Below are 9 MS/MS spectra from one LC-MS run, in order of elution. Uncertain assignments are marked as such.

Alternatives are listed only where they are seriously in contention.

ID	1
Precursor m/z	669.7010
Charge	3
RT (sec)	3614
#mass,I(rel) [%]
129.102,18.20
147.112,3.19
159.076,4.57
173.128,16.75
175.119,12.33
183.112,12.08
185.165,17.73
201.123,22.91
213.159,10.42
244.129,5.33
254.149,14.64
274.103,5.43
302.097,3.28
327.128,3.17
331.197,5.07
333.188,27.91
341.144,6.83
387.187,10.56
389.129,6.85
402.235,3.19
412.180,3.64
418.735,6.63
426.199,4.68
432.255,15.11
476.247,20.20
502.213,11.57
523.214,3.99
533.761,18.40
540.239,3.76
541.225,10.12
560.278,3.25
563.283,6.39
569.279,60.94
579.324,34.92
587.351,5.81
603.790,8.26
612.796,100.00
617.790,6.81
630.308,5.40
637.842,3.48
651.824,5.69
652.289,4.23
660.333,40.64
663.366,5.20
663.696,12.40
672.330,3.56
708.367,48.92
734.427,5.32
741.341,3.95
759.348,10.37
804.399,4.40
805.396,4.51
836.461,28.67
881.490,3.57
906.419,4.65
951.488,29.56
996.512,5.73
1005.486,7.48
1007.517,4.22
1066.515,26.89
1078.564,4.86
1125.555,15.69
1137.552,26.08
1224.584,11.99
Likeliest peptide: QISKLVLSADDKEFVGTR isolated at M+1, fairly confident
Peaks accounted for: 175.119 = y_1 | 333.188 = y_3 | 432.255 = y_4 | 579.324 = y_5 | 708.367 = y_6 | 836.461 = y_7 | 418.735 = y_7^2+ | 951.488 = y_8 | 476.247 = y_8^2+ | 1066.515 = y_9 | 533.761 = y_9^2+ | 1137.552 = y_10 | 569.279 = y_10^2+ | 1224.584 = y_11 | 612.796 = y_11^2+ | 560.278 = y_10-H2O^2+ | 603.790 = y_11-H2O^2+ | 660.333 = y_12-H2O^2+ | 663.366 = precursor-H2O^3+ | 663.696 = precursor-NH3^3+ | 159.076 = internal-SA | 173.128 = internal-IS-CO | 183.112 = internal-IS-H2O | 185.165 = internal-LV-CO | 201.123 = internal-IS | 213.159 = internal-LV | 244.129 = internal-DK | 274.103 = internal-SAD | 302.097 = internal-ADD | 387.187 = internal-LSAD | 389.129 = internal-SADD

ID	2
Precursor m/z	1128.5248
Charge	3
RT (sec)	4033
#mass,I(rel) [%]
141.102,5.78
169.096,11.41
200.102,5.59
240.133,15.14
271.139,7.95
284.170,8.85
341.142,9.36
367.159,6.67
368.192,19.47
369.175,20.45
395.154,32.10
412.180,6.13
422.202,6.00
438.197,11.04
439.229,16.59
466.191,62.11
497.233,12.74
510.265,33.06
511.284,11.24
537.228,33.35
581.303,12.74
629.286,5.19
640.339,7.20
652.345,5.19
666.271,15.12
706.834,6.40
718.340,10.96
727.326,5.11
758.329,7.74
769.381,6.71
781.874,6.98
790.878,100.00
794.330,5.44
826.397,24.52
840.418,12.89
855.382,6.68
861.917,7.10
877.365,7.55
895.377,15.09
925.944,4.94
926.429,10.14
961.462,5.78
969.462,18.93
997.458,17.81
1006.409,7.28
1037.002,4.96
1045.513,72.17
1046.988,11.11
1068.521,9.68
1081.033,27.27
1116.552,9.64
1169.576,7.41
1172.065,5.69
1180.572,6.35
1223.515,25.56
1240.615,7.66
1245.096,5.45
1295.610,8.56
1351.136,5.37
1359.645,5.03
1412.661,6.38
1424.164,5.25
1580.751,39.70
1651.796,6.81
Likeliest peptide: none found

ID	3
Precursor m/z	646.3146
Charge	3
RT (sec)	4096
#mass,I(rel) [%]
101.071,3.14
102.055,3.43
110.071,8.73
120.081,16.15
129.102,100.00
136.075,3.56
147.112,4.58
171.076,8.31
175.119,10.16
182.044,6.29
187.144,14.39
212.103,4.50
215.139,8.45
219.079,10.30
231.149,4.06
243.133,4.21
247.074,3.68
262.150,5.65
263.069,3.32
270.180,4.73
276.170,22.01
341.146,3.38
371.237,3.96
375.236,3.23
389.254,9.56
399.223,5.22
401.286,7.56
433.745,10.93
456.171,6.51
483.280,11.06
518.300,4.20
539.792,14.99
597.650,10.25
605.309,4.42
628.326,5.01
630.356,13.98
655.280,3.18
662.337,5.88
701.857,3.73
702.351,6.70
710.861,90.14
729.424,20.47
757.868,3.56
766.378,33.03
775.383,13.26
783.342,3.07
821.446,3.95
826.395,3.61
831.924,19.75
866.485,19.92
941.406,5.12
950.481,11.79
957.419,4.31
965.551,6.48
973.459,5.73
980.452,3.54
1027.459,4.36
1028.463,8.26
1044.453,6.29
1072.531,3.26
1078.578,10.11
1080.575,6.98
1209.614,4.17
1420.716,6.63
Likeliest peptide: VPGNALVNETSAQMDAYR isolated at M+1, tentative
Peaks accounted for: 175.119 = y_1 | 655.280 = y_5 | 783.342 = y_6 | 941.406 = y_8 | 101.071 = immonium Q | 102.055 = immonium E | 136.075 = immonium Y

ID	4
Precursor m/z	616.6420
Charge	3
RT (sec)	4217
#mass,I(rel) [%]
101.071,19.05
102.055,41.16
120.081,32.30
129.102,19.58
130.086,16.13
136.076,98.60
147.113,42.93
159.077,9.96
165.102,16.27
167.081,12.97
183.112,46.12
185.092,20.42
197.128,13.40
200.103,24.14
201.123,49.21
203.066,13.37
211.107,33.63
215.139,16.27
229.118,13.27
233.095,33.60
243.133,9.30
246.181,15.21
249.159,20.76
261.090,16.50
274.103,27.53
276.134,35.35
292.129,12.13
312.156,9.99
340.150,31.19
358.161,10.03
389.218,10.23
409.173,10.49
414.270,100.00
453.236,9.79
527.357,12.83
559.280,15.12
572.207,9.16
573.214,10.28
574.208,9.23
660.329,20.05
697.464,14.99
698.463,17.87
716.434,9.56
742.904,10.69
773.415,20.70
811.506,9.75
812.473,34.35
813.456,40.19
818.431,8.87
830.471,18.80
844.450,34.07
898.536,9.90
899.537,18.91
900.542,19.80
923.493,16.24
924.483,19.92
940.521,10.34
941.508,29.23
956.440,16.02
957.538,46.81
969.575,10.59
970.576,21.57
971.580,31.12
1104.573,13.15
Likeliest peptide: EVELSDAYQ[-17.0265]NTGAQLVK, tentative / EVELSDAYQN[-17.0265]TGAQLVK, doubtful
Peaks accounted for for the first candidate: 147.113 = y_1 | 246.181 = y_2 | 716.434 = y_7 | 830.471 = y_8 | 941.508 = y_9 | 1104.573 = y_10 | 229.118 = b_2 | 358.161 = b_3 | 129.102 = y_1-H2O | 130.086 = y_1-NH3 | 812.473 = y_8-H2O | 813.456 = y_8-NH3 | 923.493 = y_9-H2O | 924.483 = y_9-NH3 | 211.107 = b_2-H2O | 340.150 = b_3-H2O | 453.236 = b_4-H2O | 102.055 = a_1 | 201.123 = a_2 | 274.103 = internal-SDA | 101.071 = immonium Q | 136.076 = immonium Y

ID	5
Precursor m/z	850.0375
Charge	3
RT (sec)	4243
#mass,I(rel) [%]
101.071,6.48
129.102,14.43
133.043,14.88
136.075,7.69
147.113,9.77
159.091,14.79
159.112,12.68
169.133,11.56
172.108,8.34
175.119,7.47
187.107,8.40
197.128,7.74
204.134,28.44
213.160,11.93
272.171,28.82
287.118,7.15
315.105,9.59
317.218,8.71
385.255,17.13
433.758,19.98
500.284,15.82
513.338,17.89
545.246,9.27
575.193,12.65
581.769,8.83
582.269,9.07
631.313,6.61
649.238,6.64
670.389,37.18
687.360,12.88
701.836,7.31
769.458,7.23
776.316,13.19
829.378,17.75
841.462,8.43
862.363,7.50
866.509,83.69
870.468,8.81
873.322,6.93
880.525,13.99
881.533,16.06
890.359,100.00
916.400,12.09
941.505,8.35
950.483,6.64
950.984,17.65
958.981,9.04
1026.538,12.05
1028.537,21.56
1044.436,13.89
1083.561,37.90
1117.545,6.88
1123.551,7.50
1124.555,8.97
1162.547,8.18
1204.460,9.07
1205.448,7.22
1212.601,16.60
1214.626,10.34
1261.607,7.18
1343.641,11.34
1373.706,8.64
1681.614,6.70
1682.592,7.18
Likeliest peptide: RC[+57.0215]LDC[+57.0215]ANPGC[+57.0215]MEGC[+57.0215]PVGIDIPR isolated at M+1, confident
Peaks accounted for: 175.119 = y_1 | 272.171 = y_2 | 385.255 = y_3 | 500.284 = y_4 | 670.389 = y_6 | 769.458 = y_7 | 866.509 = y_8 | 433.758 = y_8^2+ | 1026.538 = y_9 | 1083.561 = y_10 | 1212.601 = y_11 | 1343.641 = y_12 | 829.378 = y_15^2+ | 545.246 = b_4 | 776.316 = b_6 | 890.359 = b_7 | 1044.436 = b_9 | 1204.460 = b_10 | 862.363 = a_7 | 169.133 = internal-PV-CO | 197.128 = internal-PV | 575.193 = internal-PGC[+57.0215]ME | 133.043 = immonium C(cam)

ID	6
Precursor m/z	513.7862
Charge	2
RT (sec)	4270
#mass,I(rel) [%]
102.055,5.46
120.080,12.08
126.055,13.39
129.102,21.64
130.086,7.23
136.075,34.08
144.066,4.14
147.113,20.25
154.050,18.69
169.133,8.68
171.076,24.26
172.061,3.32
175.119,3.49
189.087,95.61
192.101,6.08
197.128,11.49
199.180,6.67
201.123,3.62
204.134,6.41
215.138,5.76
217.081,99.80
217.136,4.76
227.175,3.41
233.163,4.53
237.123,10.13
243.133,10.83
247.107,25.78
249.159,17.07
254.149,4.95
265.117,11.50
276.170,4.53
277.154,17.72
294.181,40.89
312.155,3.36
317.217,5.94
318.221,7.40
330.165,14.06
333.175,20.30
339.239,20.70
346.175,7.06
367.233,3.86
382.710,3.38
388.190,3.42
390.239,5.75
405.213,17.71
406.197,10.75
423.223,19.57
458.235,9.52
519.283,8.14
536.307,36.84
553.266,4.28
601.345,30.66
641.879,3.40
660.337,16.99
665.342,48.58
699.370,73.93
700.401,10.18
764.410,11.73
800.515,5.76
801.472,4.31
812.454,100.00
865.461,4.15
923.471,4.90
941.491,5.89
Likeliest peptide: GLT[-18.0106]LPEMVGK, doubtful
Peaks accounted for: 147.113 = y_1 | 204.134 = y_2 | 660.337 = y_6 | 254.149 = b_3 | 367.233 = b_4 | 129.102 = y_1-H2O | 130.086 = y_1-NH3 | 339.239 = a_4 | 102.055 = immonium E

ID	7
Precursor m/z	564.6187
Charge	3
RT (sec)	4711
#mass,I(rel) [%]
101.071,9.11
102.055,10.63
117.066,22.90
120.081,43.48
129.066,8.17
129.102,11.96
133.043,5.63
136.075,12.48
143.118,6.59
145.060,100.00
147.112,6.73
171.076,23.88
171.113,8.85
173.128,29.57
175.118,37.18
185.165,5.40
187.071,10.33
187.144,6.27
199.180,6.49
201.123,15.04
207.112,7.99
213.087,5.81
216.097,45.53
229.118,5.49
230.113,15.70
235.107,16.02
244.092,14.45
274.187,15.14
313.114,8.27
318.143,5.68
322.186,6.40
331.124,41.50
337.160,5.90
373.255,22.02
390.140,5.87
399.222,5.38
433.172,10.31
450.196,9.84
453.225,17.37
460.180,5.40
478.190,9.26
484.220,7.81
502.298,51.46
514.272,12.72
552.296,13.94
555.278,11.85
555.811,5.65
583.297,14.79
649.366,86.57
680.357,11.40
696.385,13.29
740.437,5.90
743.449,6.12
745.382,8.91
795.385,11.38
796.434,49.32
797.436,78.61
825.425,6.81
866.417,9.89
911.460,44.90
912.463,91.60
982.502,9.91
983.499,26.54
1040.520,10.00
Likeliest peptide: AHQFVLEADQVMFR isolated at M+1, confident
Peaks accounted for: 175.118 = y_1 | 322.186 = y_2 | 453.225 = y_3 | 552.296 = y_4 | 680.357 = y_5 | 795.385 = y_6 | 866.417 = y_7 | 337.160 = b_3 | 583.297 = b_5 | 696.385 = b_6 | 825.425 = b_7 | 101.071 = immonium Q | 102.055 = immonium E | 120.081 = immonium F

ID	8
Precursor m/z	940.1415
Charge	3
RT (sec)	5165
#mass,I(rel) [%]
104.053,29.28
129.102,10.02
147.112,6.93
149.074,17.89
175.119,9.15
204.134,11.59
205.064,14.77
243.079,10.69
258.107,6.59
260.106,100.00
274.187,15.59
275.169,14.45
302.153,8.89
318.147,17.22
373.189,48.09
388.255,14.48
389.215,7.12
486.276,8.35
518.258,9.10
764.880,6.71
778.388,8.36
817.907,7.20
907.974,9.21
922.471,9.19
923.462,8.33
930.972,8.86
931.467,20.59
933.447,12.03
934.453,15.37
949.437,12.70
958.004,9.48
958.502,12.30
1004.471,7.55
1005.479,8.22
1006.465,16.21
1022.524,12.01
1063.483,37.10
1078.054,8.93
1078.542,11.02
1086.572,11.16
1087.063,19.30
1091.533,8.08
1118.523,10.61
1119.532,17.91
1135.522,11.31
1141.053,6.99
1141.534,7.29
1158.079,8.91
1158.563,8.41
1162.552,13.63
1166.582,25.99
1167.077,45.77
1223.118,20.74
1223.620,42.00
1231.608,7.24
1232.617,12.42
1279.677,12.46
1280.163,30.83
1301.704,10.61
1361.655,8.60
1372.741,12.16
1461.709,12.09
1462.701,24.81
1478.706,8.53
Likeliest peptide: MQILC[+57.0215]QETEQALADNDQKLTVLAGK isolated at M+1, fairly confident
Peaks accounted for: 147.112 = y_1 | 204.134 = y_2 | 275.169 = y_3 | 388.255 = y_4 | 1301.704 = y_12 | 1372.741 = y_13 | 958.004 = y_18^2+ | 1022.524 = y_19^2+ | 1086.572 = y_20^2+ | 1166.582 = y_21^2+ | 1223.118 = y_22^2+ | 1279.677 = y_23^2+ | 260.106 = b_2 | 373.189 = b_3 | 486.276 = b_4 | 1004.471 = b_8 | 129.102 = y_1-H2O | 1078.054 = y_20-NH3^2+ | 1158.079 = y_21-NH3^2+ | 243.079 = b_2-NH3 | 104.053 = immonium M | 958.502 = y_18^2+ 13C | 1005.479 = b_8 13C | 1167.077 = y_21^2+ 13C | 1223.620 = y_22^2+ 13C

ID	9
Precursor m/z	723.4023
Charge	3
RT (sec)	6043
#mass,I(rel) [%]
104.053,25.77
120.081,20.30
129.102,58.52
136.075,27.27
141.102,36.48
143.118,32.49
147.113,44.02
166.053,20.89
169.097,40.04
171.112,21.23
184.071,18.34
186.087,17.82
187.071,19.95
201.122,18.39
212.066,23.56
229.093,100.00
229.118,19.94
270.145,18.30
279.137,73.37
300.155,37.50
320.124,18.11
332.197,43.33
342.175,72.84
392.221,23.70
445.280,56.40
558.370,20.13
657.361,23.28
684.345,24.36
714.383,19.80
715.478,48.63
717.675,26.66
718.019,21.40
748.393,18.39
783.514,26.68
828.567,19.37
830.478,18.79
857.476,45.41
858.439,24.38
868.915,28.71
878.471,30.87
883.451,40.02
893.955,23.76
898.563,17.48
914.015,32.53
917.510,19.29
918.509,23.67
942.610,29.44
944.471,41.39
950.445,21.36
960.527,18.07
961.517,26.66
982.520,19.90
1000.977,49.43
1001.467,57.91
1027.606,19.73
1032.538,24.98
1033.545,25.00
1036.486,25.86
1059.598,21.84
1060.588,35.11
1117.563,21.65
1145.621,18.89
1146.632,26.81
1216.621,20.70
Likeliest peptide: NNLLGNALANIVMAN[+0.9840]GNKVVK, leaning / NNLLGNALANIVMANGN[+0.9840]KVVK, doubtful
Peaks accounted for for the first candidate: 147.113 = y_1 | 830.478 = y_8 | 961.517 = y_9 | 1060.588 = y_10 | 857.476 = y_17^2+ | 914.015 = y_18^2+ | 229.093 = b_2 | 342.175 = b_3 | 129.102 = y_1-H2O | 212.066 = b_2-NH3 | 104.053 = immonium M

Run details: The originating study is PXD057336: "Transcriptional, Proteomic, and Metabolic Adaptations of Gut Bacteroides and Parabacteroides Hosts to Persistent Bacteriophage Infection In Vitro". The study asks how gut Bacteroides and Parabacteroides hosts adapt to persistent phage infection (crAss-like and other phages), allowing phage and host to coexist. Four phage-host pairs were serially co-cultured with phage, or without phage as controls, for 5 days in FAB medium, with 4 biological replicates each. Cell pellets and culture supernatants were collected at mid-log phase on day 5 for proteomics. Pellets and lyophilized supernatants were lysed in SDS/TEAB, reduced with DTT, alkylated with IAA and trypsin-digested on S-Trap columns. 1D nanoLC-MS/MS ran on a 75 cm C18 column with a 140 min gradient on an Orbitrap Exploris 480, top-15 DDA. The digesting enzyme was trypsin. Acquisition details: instrument Orbitrap Exploris 480, fragmentation HCD.